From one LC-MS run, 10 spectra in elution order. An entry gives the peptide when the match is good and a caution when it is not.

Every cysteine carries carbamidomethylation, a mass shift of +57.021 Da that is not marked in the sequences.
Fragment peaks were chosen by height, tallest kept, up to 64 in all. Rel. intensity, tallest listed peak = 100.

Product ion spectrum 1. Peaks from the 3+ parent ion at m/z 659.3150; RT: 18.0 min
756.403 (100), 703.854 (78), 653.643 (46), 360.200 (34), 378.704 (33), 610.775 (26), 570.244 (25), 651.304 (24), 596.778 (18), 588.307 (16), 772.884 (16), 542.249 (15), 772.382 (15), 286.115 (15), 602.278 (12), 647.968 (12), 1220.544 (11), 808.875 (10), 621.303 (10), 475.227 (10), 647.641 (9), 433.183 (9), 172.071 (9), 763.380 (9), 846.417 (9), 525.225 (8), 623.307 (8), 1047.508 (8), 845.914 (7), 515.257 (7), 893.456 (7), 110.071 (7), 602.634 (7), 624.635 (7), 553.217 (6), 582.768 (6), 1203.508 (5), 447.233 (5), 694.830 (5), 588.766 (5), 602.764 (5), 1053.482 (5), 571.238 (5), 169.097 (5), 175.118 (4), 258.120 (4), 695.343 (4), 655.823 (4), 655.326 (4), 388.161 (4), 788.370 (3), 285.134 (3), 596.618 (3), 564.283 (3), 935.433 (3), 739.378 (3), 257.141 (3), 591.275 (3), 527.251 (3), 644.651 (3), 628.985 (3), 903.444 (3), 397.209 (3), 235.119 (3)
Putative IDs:
  NGNFHPKQCHPALDGQR [0.99]
Taxon: Homo sapiens
Fragment matches: y1 = 175.118, y3 = 360.200, y4 = 475.227, y5 = 588.307, y7 = 756.403, y7^2 = 378.704, y8 = 893.456, y8^2 = 447.233, y9 = 1053.482, y9^2 = 527.251, y10^2 = 591.275, y11^2 = 655.326, y12^2 = 703.854, y13^2 = 772.382, y14^2 = 845.914, y14^3 = 564.283, y16^3 = 621.303, b2 = 172.071, b3 = 286.115, b4 = 433.183, b5 = 570.244, b9^2 = 542.249, b10 = 1220.544, b10^2 = 610.775, b12^2 = 694.830, b14^2 = 808.875, y7-NH3 = 739.378, y10-NH3^2 = 582.768, y12-NH3^2 = 695.343, y13-H2O^2 = 763.380, b5-NH3 = 553.217, b10-NH3 = 1203.508, a3 = 258.120, p-NH3^3 = 653.643, internal-PA = 169.097, internal-HP = 235.119, internal-FH-CO = 257.141, internal-FH = 285.134, internal-PALD = 397.209, internal-PKQCH = 651.304, immonium H = 110.071, y11^2 isotope = 655.823, y13^2 isotope = 772.884, y14^2 isotope = 846.417

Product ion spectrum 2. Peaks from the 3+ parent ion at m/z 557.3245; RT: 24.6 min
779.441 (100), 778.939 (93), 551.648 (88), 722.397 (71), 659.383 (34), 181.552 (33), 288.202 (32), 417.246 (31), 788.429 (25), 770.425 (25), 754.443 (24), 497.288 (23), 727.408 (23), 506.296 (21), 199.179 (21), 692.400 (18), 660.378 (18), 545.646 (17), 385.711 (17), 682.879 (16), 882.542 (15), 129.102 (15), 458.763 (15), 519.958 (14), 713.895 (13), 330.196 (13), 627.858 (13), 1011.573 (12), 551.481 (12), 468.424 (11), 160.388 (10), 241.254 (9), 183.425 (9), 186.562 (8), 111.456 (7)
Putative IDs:
  ILERLEKENKELR [0.99]
Taxon: Homo sapiens
Fragment matches: y2 = 288.202, y3 = 417.246, y5 = 659.383, y5^2 = 330.196, y6 = 788.429, y7^2 = 458.763, y11^2 = 722.397, y12^2 = 778.939, b6 = 754.443, b7 = 882.542, b8 = 1011.573, b8^2 = 506.296, y6-H2O = 770.425, y6-H2O^2 = 385.711, y11-NH3^2 = 713.895, b8-H2O^2 = 497.288, b11-H2O^2 = 682.879, a2 = 199.179, p-NH3^3 = 551.648, y12^2 isotope = 779.441

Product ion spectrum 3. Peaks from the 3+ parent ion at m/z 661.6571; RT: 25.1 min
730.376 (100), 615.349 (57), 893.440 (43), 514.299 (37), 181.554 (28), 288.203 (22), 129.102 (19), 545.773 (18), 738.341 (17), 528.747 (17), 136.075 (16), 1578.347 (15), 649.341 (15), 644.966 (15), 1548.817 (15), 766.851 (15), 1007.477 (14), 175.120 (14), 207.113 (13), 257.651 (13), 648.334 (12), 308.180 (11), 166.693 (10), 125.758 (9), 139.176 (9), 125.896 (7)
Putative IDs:
  KAKSFEGNNNYDTPELR [0.90]
Taxon: Homo sapiens
Fragment matches: y1 = 175.120, y2 = 288.203, y4 = 514.299, y4^2 = 257.651, y5 = 615.349, y5^2 = 308.180, y6 = 730.376, y7 = 893.440, y8 = 1007.477, b10^2 = 545.773, immonium Y = 136.075

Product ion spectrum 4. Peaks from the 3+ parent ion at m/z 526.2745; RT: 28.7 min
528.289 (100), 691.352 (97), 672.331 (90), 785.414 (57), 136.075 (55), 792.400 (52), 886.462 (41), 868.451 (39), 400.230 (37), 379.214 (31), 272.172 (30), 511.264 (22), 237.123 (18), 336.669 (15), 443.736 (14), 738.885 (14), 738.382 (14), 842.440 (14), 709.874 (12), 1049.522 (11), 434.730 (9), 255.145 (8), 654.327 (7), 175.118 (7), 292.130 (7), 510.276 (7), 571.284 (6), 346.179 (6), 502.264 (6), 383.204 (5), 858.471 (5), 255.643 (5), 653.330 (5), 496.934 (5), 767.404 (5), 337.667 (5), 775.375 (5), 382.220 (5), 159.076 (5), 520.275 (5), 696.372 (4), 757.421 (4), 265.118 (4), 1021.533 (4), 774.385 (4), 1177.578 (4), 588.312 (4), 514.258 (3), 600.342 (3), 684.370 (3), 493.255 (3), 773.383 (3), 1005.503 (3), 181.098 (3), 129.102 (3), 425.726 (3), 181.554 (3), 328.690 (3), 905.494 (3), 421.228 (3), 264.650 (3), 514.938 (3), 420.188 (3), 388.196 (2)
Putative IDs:
  TGIREDITYQQPR [0.99]
Taxon: Homo sapiens
Fragment matches: y1 = 175.118, y2 = 272.172, y3 = 400.230, y4 = 528.289, y4^2 = 264.650, y5 = 691.352, y5^2 = 346.179, y6 = 792.400, y11^2 = 709.874, y12^2 = 738.382, b2 = 159.076, b6 = 672.331, b6^2 = 336.669, b7 = 785.414, b8 = 886.462, b8^2 = 443.736, b9 = 1049.522, b10 = 1177.578, b11^2 = 653.330, y2-NH3 = 255.145, y3-H2O = 382.220, y3-NH3 = 383.204, y4-H2O = 510.276, y4-NH3 = 511.264, y5-NH3^2 = 337.667, y6-H2O = 774.385, y6-NH3 = 775.375, b6-H2O = 654.327, b7-H2O = 767.404, b8-H2O = 868.451, b8-H2O^2 = 434.730, a7 = 757.421, a8 = 858.471, a9 = 1021.533, p-H2O^3 = 520.275, internal-TY-CO = 237.123, internal-TY = 265.118, internal-YQ = 292.130, internal-YQQ = 420.188, internal-IRED = 514.258, immonium Y = 136.075, y12^2 isotope = 738.885

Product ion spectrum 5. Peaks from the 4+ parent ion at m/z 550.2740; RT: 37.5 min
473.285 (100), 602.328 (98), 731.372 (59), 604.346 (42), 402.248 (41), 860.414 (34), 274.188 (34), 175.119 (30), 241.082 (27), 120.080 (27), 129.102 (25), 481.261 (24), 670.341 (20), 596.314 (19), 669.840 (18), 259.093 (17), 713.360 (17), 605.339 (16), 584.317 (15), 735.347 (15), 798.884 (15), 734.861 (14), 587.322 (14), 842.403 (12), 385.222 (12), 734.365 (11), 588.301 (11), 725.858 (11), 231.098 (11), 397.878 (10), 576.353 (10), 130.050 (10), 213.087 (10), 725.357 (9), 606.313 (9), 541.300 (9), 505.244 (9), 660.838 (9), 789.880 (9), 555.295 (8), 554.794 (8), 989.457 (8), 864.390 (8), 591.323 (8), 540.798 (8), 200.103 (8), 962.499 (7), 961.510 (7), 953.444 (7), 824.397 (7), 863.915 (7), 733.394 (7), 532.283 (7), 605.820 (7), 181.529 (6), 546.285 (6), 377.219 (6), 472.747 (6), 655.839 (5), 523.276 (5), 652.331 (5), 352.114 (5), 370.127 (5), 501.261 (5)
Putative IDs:
  KTFNIKNDFTEEEEAQVR [0.99]
Taxon: Homo sapiens
Fragment matches: y1 = 175.119, y2 = 274.188, y3 = 402.248, y4 = 473.285, y5 = 602.328, y6 = 731.372, y7 = 860.414, y8 = 989.457, b3 = 377.219, b5 = 604.346, b8 = 961.510, b8^2 = 481.261, b9^2 = 554.794, b11^2 = 669.840, b12^2 = 734.365, b13^2 = 798.884, y3-NH3 = 385.222, y5-H2O = 584.317, y6-H2O = 713.360, y7-H2O = 842.403, b5-NH3 = 587.322, b8-NH3^2 = 472.747, b9-NH3^2 = 546.285, b10-H2O^2 = 596.314, b11-H2O^2 = 660.838, b12-H2O^2 = 725.357, b13-H2O^2 = 789.880, a5 = 576.353, internal-AQ = 200.103, internal-TE-H2O = 213.087, internal-TE = 231.098, internal-EE-H2O = 241.082, internal-EE = 259.093, internal-KNDF = 505.244, immonium F = 120.080, b9^2 isotope = 555.295, b11^2 isotope = 670.341, b12-H2O^2 isotope = 725.858, b12^2 isotope = 734.861

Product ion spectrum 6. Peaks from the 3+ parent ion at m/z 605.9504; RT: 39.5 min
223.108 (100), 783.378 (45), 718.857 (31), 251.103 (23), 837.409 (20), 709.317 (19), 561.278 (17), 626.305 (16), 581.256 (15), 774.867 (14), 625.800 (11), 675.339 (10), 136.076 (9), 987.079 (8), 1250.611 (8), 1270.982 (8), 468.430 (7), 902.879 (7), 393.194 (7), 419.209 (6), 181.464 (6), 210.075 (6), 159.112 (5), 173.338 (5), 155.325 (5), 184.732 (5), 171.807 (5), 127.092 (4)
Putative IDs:
  SYESVEGNIKQGMSMR [0.99]
Taxon: Homo sapiens
Fragment matches: y3 = 393.194, y5 = 581.256, y6 = 709.317, y7 = 837.409, y7^2 = 419.209, y10^2 = 561.278, y11 = 1250.611, y11^2 = 625.800, y12^2 = 675.339, y13^2 = 718.857, y14^2 = 783.378, b2 = 251.103, y14-NH3^2 = 774.867, a2 = 223.108, immonium Y = 136.076, y11^2 isotope = 626.305

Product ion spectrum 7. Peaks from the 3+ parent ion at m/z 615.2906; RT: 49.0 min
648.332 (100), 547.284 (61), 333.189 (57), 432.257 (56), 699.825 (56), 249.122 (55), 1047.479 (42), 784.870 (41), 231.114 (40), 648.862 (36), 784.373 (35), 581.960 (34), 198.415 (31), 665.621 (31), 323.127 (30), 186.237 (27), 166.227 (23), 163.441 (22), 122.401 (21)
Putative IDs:
  EFGIM[Oxidation]VKDEMTDVTGR [0.70]
  EFGIMVKDEM[Oxidation]TDVTGR [0.20]
The site of the modification is ambiguous.
Taxon: Homo sapiens
Fragment matches for the leading candidate: y3 = 333.189, y4 = 432.257, y5 = 547.284, y6 = 648.332, y14^2 = 784.373, b9-H2O = 1047.479, a2 = 249.122, y14^2 isotope = 784.870

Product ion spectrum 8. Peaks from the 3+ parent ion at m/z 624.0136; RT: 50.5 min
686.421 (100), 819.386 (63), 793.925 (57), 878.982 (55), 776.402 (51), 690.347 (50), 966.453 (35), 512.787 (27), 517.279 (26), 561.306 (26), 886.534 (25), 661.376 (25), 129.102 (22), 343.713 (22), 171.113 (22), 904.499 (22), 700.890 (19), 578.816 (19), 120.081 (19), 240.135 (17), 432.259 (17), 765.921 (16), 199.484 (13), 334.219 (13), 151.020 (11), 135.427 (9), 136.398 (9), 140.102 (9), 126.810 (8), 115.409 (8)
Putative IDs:
  LGLGEGAEEKSIPTLISR [0.90]
Taxon: Homo sapiens
Fragment matches: y6 = 686.421, y6^2 = 343.713, y8 = 886.534, y13^2 = 700.890, y15^2 = 793.925, y17^2 = 878.982, b2 = 171.113
Probably co-isolated: LRDLYDKFEEELGSR [z=3] - y4 = 432.259, y6 = 690.347, y7 = 819.386, y8 = 966.453

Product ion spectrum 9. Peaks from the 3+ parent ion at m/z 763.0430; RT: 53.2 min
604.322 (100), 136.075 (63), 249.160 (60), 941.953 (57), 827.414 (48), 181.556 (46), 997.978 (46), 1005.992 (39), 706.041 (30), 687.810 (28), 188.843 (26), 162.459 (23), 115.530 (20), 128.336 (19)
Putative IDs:
  YLQDNPASGEKFAYVPFGAGR [0.60]
Fragment matches: y6 = 604.322, y16^2 = 827.414, y18^2 = 941.953, y19^2 = 1005.992, a2 = 249.160, immonium Y = 136.075

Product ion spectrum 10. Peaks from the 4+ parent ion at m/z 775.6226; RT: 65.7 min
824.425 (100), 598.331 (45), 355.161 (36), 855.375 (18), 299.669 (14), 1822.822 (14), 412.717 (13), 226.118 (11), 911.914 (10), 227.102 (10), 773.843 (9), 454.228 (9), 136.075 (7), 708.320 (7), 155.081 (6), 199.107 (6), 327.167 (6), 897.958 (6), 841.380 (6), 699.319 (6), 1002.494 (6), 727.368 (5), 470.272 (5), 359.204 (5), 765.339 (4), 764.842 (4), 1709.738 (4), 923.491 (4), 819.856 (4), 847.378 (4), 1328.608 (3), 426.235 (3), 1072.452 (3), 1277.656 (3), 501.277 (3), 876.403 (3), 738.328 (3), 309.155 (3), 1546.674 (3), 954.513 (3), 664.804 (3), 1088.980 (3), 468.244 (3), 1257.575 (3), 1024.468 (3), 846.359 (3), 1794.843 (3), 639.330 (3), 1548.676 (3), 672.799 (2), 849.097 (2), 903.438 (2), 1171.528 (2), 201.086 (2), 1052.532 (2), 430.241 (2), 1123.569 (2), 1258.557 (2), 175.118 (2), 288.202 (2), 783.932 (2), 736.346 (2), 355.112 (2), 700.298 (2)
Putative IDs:
  APCQAGDLRDMISMYLPGAEVPEPAAPSR [0.99]
Taxon: Homo sapiens
Fragment matches: y1 = 175.118, y3 = 359.204, y4 = 430.241, y5 = 501.277, y6 = 598.331, y6^2 = 299.669, y7 = 727.368, y8 = 824.425, y8^2 = 412.717, y9 = 923.491, y10 = 1052.532, y11 = 1123.569, y13 = 1277.656, y13^2 = 639.330, b12 = 1328.608, b12^2 = 664.804, b13^2 = 708.320, b14 = 1546.674, b14^2 = 773.843, b15 = 1709.738, b15^2 = 855.375, b16 = 1822.822, b16^2 = 911.914, b19^2 = 1024.468, b20^2 = 1088.980, b13-H2O^2 = 699.319, b14-H2O^2 = 764.842, b14-NH3^2 = 765.339, b15-H2O^2 = 846.359, internal-PG = 155.081, internal-PE-CO = 199.107, internal-AE = 201.086, internal-PGA = 226.118, internal-PE = 227.102, internal-AAPS = 327.167, internal-PGAE = 355.161, internal-PGAEV = 454.228, immonium Y = 136.075

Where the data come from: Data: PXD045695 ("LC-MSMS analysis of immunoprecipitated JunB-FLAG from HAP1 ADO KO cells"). Source organism: Homo sapiens. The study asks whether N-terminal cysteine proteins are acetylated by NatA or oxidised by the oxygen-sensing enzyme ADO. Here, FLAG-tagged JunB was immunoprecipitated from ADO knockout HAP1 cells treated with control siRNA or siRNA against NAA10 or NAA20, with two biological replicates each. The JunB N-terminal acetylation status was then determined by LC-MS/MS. Recorded for this sample: strain: HAP1; material: cells; genotype: ADO knockout, transfected with JUNB-FLAG plasmid; health: chronic myelogenous leukemia derived cell line; treatment: non-targeting control siRNA; dose: 25 nM siRNA; medium: IMDM; extract: JUNB-FLAG immunoprecipitation (Flag-Trap), Arg-C digest. The measurements used Orbitrap Eclipse as the mass spectrometer and HCD for fragmentation.